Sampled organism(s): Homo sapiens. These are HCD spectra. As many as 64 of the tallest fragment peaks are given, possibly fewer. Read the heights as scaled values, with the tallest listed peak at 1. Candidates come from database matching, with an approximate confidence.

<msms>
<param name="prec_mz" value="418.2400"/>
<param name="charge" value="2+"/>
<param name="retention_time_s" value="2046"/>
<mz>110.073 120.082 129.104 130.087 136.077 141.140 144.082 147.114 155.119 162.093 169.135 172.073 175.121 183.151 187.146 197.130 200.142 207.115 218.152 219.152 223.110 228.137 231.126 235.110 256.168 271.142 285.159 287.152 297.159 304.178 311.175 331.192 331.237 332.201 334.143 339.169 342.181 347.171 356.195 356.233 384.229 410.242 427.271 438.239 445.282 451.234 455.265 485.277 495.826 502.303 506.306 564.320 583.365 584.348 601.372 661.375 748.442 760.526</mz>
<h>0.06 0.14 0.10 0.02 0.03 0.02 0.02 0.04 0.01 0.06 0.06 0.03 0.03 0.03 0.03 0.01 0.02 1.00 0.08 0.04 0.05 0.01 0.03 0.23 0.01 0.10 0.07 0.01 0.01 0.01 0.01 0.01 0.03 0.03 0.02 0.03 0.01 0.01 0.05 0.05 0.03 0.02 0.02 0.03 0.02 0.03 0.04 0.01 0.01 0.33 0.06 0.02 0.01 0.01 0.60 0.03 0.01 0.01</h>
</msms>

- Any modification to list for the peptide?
  No modifications to list.

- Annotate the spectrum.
  y1 +K 147.114, y2 +A 218.152, y3 +L 331.237, y4 +N 445.282, y5 +G 502.303, y6 +V 601.372, y7 +F 748.442, b2 +SF 235.110, y1-H2O 129.104, y1-NH3 130.087, y2-H2O 200.142, y4-H2O 427.271, y5-NH3 485.277, y6-NH3 584.348, a2 207.115, internal GN 172.073, internal NL 228.137, internal VGN 271.142, internal GNL 285.159, internal GNLA 356.195, internal VGNL 384.229, Imm-F 120.082

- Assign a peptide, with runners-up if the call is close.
  * SFVGNLAK (prob. 98%)